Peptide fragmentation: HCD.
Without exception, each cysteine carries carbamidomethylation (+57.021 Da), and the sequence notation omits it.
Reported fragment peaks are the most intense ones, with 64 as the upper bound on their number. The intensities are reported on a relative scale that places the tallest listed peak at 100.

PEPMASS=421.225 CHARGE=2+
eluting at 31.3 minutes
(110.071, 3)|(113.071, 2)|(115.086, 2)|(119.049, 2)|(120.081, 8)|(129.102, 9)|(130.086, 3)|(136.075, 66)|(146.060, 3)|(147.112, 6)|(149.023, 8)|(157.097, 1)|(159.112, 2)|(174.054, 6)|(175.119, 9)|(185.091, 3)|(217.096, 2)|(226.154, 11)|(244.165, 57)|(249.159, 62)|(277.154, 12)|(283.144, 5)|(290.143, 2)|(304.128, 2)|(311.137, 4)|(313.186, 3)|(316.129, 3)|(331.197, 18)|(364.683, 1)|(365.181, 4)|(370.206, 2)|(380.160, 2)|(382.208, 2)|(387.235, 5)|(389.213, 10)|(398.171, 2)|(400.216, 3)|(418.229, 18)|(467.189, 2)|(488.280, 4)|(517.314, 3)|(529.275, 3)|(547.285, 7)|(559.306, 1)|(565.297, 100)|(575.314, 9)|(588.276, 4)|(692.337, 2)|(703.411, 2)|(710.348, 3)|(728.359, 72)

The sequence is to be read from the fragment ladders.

With m/z 421.225 and charge 2+, the precursor has a neutral mass of 840.435 Da.

The y series is read from the C-terminus and starts from water plus a proton (19.018):
y1 147.112: +128.094 = K
y2 244.165: +97.053 = P
y3 331.197: +87.032 = S
y4 418.229: +87.032 = S
y5 565.297: +147.068 = F
y6 728.359: +163.062 = Y
Whole peptide (MH+) minus the last y ion: 113.08 = L/I

Result: IYFSSPK, 840.438 Da (calculated). Telling L from I takes more than these masses.

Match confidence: 99%
Peak labels: 120.08: imm. F, 129.10: y1-H2O, 130.09: y1-NH3, 136.08: imm. Y, 147.11: y1, 157.10: int(SP-CO), 185.09: int(SP), 226.15: y2-H2O, 244.17: y2, 249.16: a2, 277.15: b2, 283.14: int(YF-CO), 311.14: int(YF), 313.19: y3-H2O, 331.20: y3, 364.68: y6^2, 380.16: int(YFS-H2O), 398.17: int(YFS), 400.22: y4-H2O, 418.23: y4, 547.29: y5-H2O, 565.30: y5, 710.35: y6-H2O, 728.36: y6